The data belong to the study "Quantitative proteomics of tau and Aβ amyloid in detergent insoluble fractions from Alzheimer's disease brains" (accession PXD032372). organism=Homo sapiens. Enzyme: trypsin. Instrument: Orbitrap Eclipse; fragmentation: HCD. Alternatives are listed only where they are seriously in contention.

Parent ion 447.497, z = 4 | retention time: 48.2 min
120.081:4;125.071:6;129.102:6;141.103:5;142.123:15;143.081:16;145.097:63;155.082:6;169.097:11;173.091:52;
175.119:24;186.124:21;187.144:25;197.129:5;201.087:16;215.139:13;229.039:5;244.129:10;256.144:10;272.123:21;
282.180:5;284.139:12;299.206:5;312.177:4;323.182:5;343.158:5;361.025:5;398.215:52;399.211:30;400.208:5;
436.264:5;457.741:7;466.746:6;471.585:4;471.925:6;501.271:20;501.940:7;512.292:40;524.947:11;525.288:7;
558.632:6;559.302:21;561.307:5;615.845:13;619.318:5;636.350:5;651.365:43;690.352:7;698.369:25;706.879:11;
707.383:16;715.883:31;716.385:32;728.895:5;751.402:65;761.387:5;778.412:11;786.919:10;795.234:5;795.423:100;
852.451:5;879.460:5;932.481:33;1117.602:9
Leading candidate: ITAAEALK[+57.0215]HPWISHR
Chance of being right: 90%
Modifications: carbamidomethylation on K8
Formula: C81H127N25O21
Theoretical neutral mass: 1785.9638 Da
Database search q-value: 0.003
Protein match: Calcium/calmodulin-dependent protein kinase type II subunit alpha (CAMK2A, Q9UQM7)
Location: 260-274
Measured neutral mass: 1785.959 Da
Residues whose order the peaks leave open: none
Identified fragments:
internal AA 143.081
internal TA-CO 145.097
internal TA-H2O 155.082
internal TA 173.091
y1 175.119
a2 187.144
b2-H2O 197.129
internal AE 201.087
b2 215.139
internal TAA 244.129
internal PW-CO 256.144
internal AAE 272.123
internal PW 284.139
internal LK[+57.0215] 299.206
y2 312.177
internal K[+57.0215]H 323.182
internal AAEA 343.158
y6^2 398.215
y3 399.211
internal LK[+57.0215]H 436.264
y7-H2O^2 457.741
y7^2 466.746
y12^3 501.271
y4 512.292
y13^3 524.947
y14^3 558.632
y8^2 559.302
y9^2 615.845
y10^2 651.365
y5 698.369
y11-H2O^2 706.879
y11-H2O^2 iso1 707.383
y11^2 715.883
y11^2 iso1 716.385
y12^2 751.402
y13^2 786.919
y6 795.423
y7 932.481
y8 1117.602